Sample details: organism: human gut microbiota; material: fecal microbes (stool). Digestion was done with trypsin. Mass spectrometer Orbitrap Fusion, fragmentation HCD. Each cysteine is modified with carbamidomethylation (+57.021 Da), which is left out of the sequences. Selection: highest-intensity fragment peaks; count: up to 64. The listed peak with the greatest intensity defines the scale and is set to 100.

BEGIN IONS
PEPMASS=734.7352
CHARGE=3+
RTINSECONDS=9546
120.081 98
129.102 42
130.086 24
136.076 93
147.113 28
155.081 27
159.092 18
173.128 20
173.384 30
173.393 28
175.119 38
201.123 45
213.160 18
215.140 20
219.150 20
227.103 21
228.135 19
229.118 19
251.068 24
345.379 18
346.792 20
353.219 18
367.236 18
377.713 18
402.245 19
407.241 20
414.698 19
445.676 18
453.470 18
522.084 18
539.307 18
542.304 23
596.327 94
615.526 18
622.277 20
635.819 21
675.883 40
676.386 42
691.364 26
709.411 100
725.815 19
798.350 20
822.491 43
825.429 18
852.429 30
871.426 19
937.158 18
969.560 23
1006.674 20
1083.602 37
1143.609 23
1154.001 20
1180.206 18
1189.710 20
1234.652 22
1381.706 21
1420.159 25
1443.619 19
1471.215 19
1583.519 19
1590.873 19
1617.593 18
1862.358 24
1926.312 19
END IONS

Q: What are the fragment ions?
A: y1 +R = 175.119, y3 +IN = 402.245, y4 +H = 539.307, y5 +G = 596.327, y6 +I = 709.411, y7 +L = 822.491, y8 +F = 969.560, y9 +N = 1083.602, y9++ = 542.304, y12++ +PGL = 675.883, b2 +LV = 213.160, b4 +GH = 407.241, b8 = 852.429, Imm-F = 120.081, Imm-W = 159.092, y12++ isotope = 676.386

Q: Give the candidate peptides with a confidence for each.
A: LVGHWGTTPGLNFLIGHINR - 0.99